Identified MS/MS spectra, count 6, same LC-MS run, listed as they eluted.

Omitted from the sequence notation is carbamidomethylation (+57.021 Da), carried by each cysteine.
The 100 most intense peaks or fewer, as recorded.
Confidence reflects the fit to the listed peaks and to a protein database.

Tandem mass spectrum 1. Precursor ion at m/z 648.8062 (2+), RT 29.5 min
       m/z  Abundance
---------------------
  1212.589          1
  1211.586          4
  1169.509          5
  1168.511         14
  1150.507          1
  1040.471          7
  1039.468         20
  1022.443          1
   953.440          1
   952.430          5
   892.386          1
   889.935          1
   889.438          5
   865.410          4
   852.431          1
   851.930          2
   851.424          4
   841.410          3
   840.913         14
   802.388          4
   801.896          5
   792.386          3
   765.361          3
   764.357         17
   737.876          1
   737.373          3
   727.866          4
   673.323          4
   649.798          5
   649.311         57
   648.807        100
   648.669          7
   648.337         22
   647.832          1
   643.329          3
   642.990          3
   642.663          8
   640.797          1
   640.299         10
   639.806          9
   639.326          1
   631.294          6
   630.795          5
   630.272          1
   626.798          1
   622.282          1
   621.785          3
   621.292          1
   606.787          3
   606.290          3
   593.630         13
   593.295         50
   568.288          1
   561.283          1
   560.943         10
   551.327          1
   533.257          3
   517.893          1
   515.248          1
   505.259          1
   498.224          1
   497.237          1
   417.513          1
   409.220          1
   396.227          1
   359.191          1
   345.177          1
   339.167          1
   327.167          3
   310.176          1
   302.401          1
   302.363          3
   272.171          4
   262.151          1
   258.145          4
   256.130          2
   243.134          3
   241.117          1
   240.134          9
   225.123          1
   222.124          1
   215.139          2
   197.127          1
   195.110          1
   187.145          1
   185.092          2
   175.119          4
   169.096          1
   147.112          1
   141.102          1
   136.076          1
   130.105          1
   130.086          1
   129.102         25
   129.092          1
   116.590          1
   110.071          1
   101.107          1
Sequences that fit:
1) KESSTPEEFSR [0.99]
Explained intensity: 51%
Cleavages seen: 8 of 10
Source protein: Citron Rho-interacting kinase (CIT, O14578)
Protein positions: 1341-1351
Neutral mass: 1295.598 Da
Fragment assignments: 648.807: parent^2+; 649.311: parent^2+ isotope; 1039.468: y9; 764.357: y6; 1168.511: y10; 640.299: parent-17^2+; 240.134: b2-18; 639.806: parent-18^2+; 1040.471: y9 isotope; 1169.509: y10 isotope; 952.430: y8; 865.410: y7; 175.119: y1; 258.145: b2; 765.361: y6 isotope; 327.167: b3-18; 533.257: b5; 409.220: y3; 640.797: parent-17^2+ isotope; 515.248: b5-18; 241.117: b2-17; 953.440: y8 isotope; 1022.443: y9-17; 1150.507: y10-18; 345.177: b3; 505.259: a5; 101.107: a1; 262.151: y2

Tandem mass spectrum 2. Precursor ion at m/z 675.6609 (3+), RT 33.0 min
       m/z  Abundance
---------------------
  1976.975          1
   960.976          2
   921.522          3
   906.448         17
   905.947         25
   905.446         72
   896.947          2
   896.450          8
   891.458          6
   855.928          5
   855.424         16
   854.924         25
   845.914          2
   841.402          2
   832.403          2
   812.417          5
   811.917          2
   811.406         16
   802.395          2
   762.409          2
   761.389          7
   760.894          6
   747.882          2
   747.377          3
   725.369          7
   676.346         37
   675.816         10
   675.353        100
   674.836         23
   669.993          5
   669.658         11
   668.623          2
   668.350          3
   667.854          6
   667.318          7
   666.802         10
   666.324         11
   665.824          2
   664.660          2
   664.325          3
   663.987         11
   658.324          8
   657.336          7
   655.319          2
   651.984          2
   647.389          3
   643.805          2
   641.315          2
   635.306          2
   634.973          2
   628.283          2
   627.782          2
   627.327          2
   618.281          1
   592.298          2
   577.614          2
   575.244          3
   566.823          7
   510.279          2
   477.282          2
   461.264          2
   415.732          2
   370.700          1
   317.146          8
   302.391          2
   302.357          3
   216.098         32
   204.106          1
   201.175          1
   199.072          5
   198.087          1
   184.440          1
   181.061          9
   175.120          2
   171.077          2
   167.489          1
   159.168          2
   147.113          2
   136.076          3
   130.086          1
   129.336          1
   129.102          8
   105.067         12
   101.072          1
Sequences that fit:
1) SQTSTADSDLKEDGISSRK [0.99]
Explained intensity: 50%
Cleavages seen: 13 of 18
Source protein: MAP/microtubule affinity-regulating kinase 3 (MARK3, P27448)
Protein positions: 436-454
Neutral mass: 2023.961 Da
Fragment assignments: 905.446: y17^2+; 216.098: b2; 905.947: y17^2+ isotope; 854.924: y16^2+; 906.448: y17^2+ 2nd isotope; 811.406: y15^2+; 855.424: y16^2+ isotope; 669.658: parent-18^3+; 129.102: y1-18; 317.146: b3; 896.450: y17-18^2+; 566.823: y10^2+; 725.369: y13^2+; 761.389: y14^2+ isotope; 760.894: y14^2+; 667.854: y12^2+; 891.458: y8; 669.993: parent-18^3+ isotope; 855.928: y16^2+ 2nd isotope; 199.072: b2-17; 647.389: y6; 668.350: y12^2+ isotope; 510.279: y9^2+; 845.914: y16-18^2+; 762.409: y7; 477.282: y4; 802.395: y15-18^2+; 960.976: y18-17^2+; 896.947: y17-18^2+ isotope; 147.113: y1; 101.072: Q immonium; 130.086: y1-17; 198.087: b2-18

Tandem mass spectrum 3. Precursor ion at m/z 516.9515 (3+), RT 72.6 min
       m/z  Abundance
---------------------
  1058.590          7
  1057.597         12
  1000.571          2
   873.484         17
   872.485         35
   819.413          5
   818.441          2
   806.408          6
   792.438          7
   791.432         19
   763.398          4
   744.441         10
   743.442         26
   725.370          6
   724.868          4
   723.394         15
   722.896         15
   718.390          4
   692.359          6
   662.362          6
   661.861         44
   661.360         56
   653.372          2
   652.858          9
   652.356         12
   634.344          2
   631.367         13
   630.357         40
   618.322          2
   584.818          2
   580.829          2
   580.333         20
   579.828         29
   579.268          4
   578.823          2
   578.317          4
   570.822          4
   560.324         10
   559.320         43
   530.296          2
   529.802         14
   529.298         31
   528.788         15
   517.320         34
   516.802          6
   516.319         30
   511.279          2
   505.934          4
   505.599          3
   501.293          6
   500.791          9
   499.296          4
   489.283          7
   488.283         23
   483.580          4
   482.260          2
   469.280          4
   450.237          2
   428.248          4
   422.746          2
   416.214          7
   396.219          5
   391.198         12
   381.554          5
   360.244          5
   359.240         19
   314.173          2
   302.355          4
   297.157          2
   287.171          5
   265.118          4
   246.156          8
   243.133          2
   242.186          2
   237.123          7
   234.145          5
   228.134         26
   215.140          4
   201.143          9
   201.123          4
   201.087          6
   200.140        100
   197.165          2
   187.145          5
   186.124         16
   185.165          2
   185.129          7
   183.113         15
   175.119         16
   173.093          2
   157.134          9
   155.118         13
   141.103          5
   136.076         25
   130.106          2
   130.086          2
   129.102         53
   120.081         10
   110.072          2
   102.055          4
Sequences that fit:
1) NLYTGKELAAELAR [0.99]
Explained intensity: 67%
Cleavages seen: 12 of 13
Source protein: Mitogen-activated protein kinase kinase kinase 5 (MAP3K5, Q99683)
Protein positions: 285-298
Neutral mass: 1547.833 Da
Fragment assignments: 200.140: a2; 661.360: y12^2+; 661.861: y12^2+ isotope; 559.320: y5; 630.357: y6; 872.485: y8; 529.298: y10^2+; 579.828: y11^2+; 743.442: y7; 228.134: b2; 136.076: Y immonium; 488.283: y4; 580.333: y11^2+ isotope; 359.240: y3; 873.484: y8 isotope; 175.119: y1; 186.124: int GK; 529.802: y10^2+ isotope; 631.367: y6 isotope; 1057.597: y10; 391.198: b3; 744.441: y7 isotope; 560.324: y5 isotope; 201.143: a2 isotope; 157.134: int LA-28; 500.791: y9^2+; 246.156: y2; 237.123: int YT-28; 185.129: int LA; 1058.590: y10 isotope; 416.214: int TGKE; 489.283: y4 isotope; 501.293: y9^2+ isotope; 662.362: y12^2+ 2nd isotope; 806.408: b7; 201.087: int AE; 287.171: int TGK; 360.244: y3 isotope; 428.248: int GKEL; 265.118: int YT; 215.140: int EL-28; 570.822: y11-18^2+; 102.055: E immonium; 450.237: int YTGK; 173.093: int AE-28; 314.173: int ELA; 580.829: y11^2+ 2nd isotope; 243.133: int EL; 511.279: parent-17^3+; 1000.571: y9

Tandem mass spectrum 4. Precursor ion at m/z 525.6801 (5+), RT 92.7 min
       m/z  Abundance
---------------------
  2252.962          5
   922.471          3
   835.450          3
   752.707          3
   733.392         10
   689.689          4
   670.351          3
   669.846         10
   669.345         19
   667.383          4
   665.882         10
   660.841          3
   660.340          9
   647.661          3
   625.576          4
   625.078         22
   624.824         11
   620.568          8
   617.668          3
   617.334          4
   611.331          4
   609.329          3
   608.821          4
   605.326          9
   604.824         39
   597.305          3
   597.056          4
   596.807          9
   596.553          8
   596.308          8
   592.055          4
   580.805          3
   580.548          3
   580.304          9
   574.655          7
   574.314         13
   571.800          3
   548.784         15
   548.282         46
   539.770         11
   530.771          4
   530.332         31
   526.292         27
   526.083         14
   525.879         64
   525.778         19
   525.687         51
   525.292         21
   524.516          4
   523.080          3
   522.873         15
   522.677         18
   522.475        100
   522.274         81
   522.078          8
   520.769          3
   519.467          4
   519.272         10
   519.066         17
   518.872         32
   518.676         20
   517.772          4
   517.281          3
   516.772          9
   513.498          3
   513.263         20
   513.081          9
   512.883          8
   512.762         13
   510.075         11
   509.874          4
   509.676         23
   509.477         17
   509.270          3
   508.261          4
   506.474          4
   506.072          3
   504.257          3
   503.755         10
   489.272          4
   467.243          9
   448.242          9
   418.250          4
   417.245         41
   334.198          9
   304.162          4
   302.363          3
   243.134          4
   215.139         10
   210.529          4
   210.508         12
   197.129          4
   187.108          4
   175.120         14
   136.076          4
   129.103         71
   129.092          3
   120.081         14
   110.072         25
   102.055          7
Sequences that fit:
1) KLKEEM(ox)EGVVKELAENNHILER [0.99]
Explained intensity: 51%
Cleavages seen: 15 of 21
Source protein: Serine/threonine-protein kinase TBK1 (TBK1, Q9UHD2)
Protein positions: 692-713
Neutral mass: 2623.364 Da
Fragment assignments: 522.475: parent-17^5+ isotope; 522.274: parent-17^5+; 548.282: y9^2+; 417.245: y3; 604.824: y10^2+; 530.332: y4; 110.072: H immonium; 669.345: y11^2+; 522.677: parent-17^5+ 2nd isotope; 548.784: y9^2+ isotope; 522.873: parent-17^5+ 3rd isotope; 175.120: y1; 574.314: y15^3+; 512.762: y8^2+; 539.770: y9-17^2+; 669.846: y11^2+ isotope; 215.139: int EL-28; 733.392: y12^2+; 503.755: y8-18^2+; 513.081: parent-64^5+ isotope; 580.304: b10^2+; 448.242: y7^2+; 605.326: y10^2+ isotope; 596.807: y10-17^2+ isotope; 660.340: y11-18^2+; 334.198: y5^2+; 522.078: parent-18^5+; 596.308: y10-17^2+; 512.883: parent-64^5+; 102.055: E immonium; 530.771: b9^2+; 667.383: y5; 304.162: y2; 243.134: int EL; 617.334: y16^3+; 418.250: y3 isotope; 922.471: b16^2+; 504.257: y8-18^2+ isotope; 670.351: y11^2+ 2nd isotope; 580.805: b10^2+ isotope; 617.668: y16^3+ isotope; 660.841: y11-18^2+ isotope; 571.800: b10-17^2+; 597.305: y10-17^2+ 2nd isotope

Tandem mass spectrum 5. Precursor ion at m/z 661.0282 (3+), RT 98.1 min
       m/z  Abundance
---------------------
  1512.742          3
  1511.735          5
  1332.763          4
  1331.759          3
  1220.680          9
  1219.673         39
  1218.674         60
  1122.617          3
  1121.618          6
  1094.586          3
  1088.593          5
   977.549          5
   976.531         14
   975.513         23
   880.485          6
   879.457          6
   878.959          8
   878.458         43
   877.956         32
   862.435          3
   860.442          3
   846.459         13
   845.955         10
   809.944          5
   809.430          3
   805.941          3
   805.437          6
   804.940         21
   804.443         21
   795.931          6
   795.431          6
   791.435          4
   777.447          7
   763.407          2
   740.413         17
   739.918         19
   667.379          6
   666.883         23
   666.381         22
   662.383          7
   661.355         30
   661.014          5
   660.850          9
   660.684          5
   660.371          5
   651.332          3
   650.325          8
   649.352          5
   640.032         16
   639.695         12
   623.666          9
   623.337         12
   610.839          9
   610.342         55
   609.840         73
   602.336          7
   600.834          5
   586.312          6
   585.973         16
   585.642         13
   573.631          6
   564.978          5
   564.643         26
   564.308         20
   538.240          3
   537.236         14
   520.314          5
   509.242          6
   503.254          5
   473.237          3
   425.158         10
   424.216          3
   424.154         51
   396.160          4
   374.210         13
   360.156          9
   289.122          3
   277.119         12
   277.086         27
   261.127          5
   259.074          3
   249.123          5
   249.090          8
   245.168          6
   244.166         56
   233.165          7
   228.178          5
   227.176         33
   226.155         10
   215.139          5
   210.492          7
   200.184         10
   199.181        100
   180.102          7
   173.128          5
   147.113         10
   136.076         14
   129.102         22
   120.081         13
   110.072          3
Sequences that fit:
1) LIM(ox)EFLPSGSLKEYLPK [0.99]
Explained intensity: 79%
Cleavages seen: 12 of 16
Source protein: Tyrosine-protein kinase JAK1 (JAK1, P23458)
Protein positions: 954-970
Neutral mass: 1980.063 Da
Fragment assignments: 199.181: a2; 609.840: y11^2+; 1218.674: y11; 244.166: y2; 610.342: y11^2+ isotope; 424.154: int M(ox)EF; 878.458: y15^2+ isotope; 1219.673: y11 isotope; 227.176: b2; 877.956: y15^2+; 277.086: int M(ox)E; 666.883: y12^2+ isotope; 129.102: y1-18; 666.381: y12^2+; 804.443: y14^2+; 804.940: y14^2+ isotope; 739.918: y13^2+; 585.973: y15^3+ isotope; 640.032: parent-64^3+ isotope; 537.236: int IM(ox)EF; 136.076: Y immonium; 585.642: y15^3+; 846.459: y15-64^2+ isotope; 120.081: F immonium; 374.210: b3; 277.119: int EF; 623.337: y16^3+; 639.695: parent-64^3+; 200.184: a2 isotope; 226.155: y2-18; 425.158: int M(ox)EF isotope; 845.955: y15-64^2+; 147.113: y1; 1220.680: y11 2nd isotope; 623.666: y16^3+ isotope; 610.839: y11^2+ 2nd isotope; 249.090: int M(ox)E-28; 878.959: y15^2+ 2nd isotope; 650.325: b5; 777.447: y6; 795.431: y14-18^2+; 586.312: y15^3+ 2nd isotope; 879.457: y15^2+ 3rd isotope; 1121.618: y10; 667.379: y12^2+ 2nd isotope; 245.168: y2 isotope; 805.437: y14^2+ 2nd isotope; 795.931: y14-18^2+ isotope; 503.254: b4; 261.127: int IM(ox); 520.314: y4; 228.178: b2 isotope; 249.123: int EF-28; 649.352: y5; 600.834: y11-18^2+; 1332.763: y12 isotope; 1331.759: y12; 805.941: y14^2+ 3rd isotope; 259.074: int M(ox)E-18; 1122.617: y10 isotope; 651.332: b5 isotope; 538.240: int IM(ox)EF isotope; 763.407: b6

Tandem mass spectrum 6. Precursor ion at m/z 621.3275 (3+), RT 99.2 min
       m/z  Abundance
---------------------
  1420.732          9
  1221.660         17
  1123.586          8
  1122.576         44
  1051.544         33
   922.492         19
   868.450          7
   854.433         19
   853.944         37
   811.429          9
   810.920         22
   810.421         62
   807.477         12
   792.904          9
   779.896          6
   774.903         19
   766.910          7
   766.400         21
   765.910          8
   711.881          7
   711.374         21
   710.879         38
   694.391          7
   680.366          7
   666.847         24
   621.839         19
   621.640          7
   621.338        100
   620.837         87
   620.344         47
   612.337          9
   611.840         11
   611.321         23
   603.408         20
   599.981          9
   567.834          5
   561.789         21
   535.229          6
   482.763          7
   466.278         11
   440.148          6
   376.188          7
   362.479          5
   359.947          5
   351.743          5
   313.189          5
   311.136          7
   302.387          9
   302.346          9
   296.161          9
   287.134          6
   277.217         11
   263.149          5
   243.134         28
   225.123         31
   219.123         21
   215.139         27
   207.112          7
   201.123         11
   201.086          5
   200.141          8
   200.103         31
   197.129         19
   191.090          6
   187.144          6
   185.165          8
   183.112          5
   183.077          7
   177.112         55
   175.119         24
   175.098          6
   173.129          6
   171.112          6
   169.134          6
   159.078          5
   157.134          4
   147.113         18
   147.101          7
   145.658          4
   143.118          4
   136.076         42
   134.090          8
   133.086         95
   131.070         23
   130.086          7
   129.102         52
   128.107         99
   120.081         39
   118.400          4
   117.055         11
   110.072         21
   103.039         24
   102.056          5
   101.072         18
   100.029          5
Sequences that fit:
1) (ac)-LSAQAQVAEDILDKYR [0.99]
Explained intensity: 45%
Cleavages seen: 12 of 15
Source protein: GTPase-activating protein and VPS9 domain-containing protein 1 (GAPVD1, Q14C86)
Protein positions: 1022-1037
Neutral mass: 1860.961 Da
Fragment assignments: 128.107: a1; 810.421: y14^2+; 1122.576: y9; 136.076: Y immonium; 710.879: y12^2+; 853.944: y15^2+; 1051.544: y8; 200.103: int AQ; 225.123: b2-18; 243.134: b2; 215.139: a2; 175.119: y1; 666.847: y11-17^2+; 611.321: y10^2+; 810.920: y14^2+ isotope; 561.789: y9^2+; 766.400: y13-17^2+; 774.903: y13^2+; 922.492: y7; 101.072: Q immonium; 1221.660: y10; 807.477: y6; 466.278: y3; 296.161: b3-18; 1420.732: y12; 811.429: y14^2+ 2nd isotope; 1123.586: y9 isotope; 765.910: y13-18^2+; 183.077: int AE-18; 694.391: y5; 171.112: int VA; 287.134: int SAQ; 102.056: E immonium; 159.078: int SA; 201.086: int AE; 143.118: int VA-28

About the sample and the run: Organism of origin: Homo sapiens. The sample: material: cultured breast cancer cells; fraction: 01. The digest was prepared with trypsin. Spectra were acquired by HCD fragmentation.